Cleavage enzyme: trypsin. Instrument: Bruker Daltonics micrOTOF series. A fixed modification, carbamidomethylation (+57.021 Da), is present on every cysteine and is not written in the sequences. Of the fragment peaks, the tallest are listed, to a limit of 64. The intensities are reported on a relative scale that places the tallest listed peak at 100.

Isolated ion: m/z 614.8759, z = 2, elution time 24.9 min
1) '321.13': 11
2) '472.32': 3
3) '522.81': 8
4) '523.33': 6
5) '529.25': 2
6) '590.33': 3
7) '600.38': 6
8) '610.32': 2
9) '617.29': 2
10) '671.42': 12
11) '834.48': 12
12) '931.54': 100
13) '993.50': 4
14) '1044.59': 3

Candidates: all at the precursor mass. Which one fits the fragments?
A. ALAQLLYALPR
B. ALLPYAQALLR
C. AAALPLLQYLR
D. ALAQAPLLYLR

Choice B (ALLPYAQALLR).

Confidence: firm, 99%
Peaks accounted for:
y8: 931.54
y7: 834.48
y6: 671.42
y9++: 522.81
y5: 600.38
y4: 472.32